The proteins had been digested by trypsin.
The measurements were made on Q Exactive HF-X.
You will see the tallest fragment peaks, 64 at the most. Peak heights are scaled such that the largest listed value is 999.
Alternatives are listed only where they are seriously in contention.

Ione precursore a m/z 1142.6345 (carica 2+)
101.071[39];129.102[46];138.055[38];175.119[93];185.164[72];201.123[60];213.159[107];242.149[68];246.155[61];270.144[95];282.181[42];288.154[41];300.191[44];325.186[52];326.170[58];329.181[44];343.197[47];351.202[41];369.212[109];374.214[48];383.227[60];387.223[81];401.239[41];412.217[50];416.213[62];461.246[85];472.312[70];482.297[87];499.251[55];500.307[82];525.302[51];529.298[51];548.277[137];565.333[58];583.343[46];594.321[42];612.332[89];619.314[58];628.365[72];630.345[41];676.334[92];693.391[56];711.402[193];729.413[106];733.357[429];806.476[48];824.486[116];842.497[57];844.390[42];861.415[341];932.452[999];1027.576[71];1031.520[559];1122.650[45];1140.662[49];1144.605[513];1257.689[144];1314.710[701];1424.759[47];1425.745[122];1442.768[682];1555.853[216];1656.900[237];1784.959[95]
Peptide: VLSSLQTIQGLLVAQGGASSQAR
Certainty: very high
Mods: none | Calculated mass: 2283.2547 Da | Precursor mass error: -0.1 ppm | Intensity explained: 90% | Backbone bonds with an ion: 21 of 22 | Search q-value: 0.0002 | Neutral mass: 2283.254 Da | Order not fixed by the main ion series: V1-L2
Matched peaks:
- 175.119: y1
- 246.155: y2
- 374.214: y3
- 461.246: y4
- 548.277: y5
- 619.314: y6
- 676.334: y7
- 733.357: y8
- 861.415: y9
- 932.452: y10
- 1031.520: y11
- 1144.605: y12
- 1257.689: y13
- 1314.710: y14
- 1442.768: y15
- 1555.853: y16
- 1656.900: y17
- 1784.959: y18
- 213.159: b2
- 300.191: b3
- 387.223: b4
- 500.307: b5
- 628.365: b6
- 729.413: b7
- 842.497: b8
- 1027.576: b10
- 1140.662: b11
- 844.390: y9-NH3
- 1424.759: y15-H2O
- 1425.745: y15-NH3
- 282.181: b3-H2O
- 369.212: b4-H2O
- 482.297: b5-H2O
- 711.402: b7-H2O
- 824.486: b8-H2O
- 1122.650: b11-H2O
- 185.164: a2
- 472.312: a5
- 201.123: internal-LS
- 242.149: internal-LQ
- 270.144: internal-LSS-H2O
- 288.154: internal-LSS
- 325.186: internal-LQT-H2O
- 329.181: internal-SLQ
- 343.197: internal-LQT
- 401.239: internal-LSSL
- 416.213: internal-SSLQ
- 101.071: imm Q